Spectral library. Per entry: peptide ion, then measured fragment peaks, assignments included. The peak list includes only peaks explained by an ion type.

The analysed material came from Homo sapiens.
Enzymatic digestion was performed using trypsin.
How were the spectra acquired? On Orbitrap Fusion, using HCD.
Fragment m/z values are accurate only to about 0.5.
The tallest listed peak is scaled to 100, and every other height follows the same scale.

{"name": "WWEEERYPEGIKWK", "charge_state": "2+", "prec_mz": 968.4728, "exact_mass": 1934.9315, "peakList": {"129.18": [45, "y1-H2O"], "136.10": [16, "Imm-Y"], "315.26": [8, "y2-H2O"], "316.28": [11, "y2-NH3"], "333.25": [44, "y2"], "345.25": [12, "a2"], "373.25": [12, "b2"], "461.35": [18, "y3"], "462.28": [7, "y3 M+1"], "631.45": [12, "y5"], "632.49": [6, "y5 M+1"], "732.46": [11, "a5"], "782.61": [9, "y12++"], "888.54": [100, "a6"], "895.77": [53, "b13++"], "959.83": [27, "p-H2O++"], "1051.63": [5, "a7"], "1079.54": [11, "b7"], "1080.60": [8, "b7 M+1"], "1305.71": [17, "y10 or b9"], "1362.67": [11, "b10"], "1363.72": [9, "b10 M+1"], "1475.75": [23, "b11"], "1476.74": [23, "b11 M+1"], "1563.82": [6, "y12"], "1564.86": [7, "y12 M+1"], "1603.85": [17, "b12"], "1604.86": [18, "b12 M+1"]}}
Conf.: 99%